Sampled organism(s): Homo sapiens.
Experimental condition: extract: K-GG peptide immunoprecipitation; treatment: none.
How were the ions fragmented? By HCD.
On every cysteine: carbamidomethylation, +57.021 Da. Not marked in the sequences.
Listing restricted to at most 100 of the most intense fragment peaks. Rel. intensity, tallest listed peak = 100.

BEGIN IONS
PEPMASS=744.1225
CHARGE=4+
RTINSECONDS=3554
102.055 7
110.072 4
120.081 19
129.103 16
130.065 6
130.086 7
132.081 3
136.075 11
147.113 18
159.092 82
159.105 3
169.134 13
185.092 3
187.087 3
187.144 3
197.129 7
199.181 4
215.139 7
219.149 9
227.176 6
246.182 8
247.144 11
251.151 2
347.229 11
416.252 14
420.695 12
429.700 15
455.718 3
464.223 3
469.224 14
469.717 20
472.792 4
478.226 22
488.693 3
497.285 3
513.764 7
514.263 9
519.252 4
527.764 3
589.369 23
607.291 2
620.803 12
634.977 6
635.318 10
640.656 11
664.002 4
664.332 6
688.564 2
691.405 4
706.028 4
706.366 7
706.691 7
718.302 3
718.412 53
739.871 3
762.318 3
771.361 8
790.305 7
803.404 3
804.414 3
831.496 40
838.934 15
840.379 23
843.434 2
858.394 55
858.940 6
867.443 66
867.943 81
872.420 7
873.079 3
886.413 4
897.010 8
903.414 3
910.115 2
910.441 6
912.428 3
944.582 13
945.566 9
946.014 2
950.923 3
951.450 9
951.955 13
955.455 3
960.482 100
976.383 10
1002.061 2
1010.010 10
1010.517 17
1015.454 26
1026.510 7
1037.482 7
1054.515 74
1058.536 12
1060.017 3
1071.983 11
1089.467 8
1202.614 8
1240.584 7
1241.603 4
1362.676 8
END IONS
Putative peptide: FVIHCNSPVWGADKCEELLEKTVKN
Reliability: high, 99%
Chemical formula: C131H205N35O40S2
Calculated monoisotopic mass: 2972.4524 Da
Precursor mass error: +2.8 ppm
Bond coverage: 16 of 24
Protein: Core histone macro-H2A.1 (MACROH2A1, O75367)
Residues: 269-293
Organism: Homo sapiens
Neutral mass: 2972.461 Da
Residues the ladder does not order: F1-V2, I3-H4, C5-N6, D13-K14, K21-N25
Fragment ions: 589.369 y5, 197.129 y5^3, 718.412 y6, 831.496 y7, 416.252 y7^2, 944.582 y8, 472.792 y8^2, 1362.676 y11, 803.404 y13^2, 838.934 y14^2, 867.443 y15^2, 960.482 y16^2, 640.656 y16^3, 1010.010 y17^2, 1058.536 y18^2, 706.028 y18^3, 247.144 b2, 497.285 b4, 771.361 b6, 858.394 b7, 429.700 b7^2, 955.455 b8, 478.226 b8^2, 1054.515 b9, 527.764 b9^2, 1240.584 b10, 620.803 b10^2, 886.413 b15^2, 950.923 b16^2, 1015.454 b17^2, 1071.983 b18^2, 858.940 y15-17^2, 951.955 y16-17^2, 840.379 b7-18, 420.695 b7-18^2, 469.224 b8-18^2, 469.717 b8-17^2, 1037.482 b9-17, 519.252 b9-17^2, 219.149 a2, 739.871 precursor-17^4, 185.092 SP internal, 199.181 LL-28 internal, 227.176 LL internal, 251.151 IH internal, 102.055 imm(E), 110.072 imm(H), 120.081 imm(F), 159.092 imm(W), 706.366 y18^3 13C, 867.943 y15^2 13C, 1010.517 y17^2 13C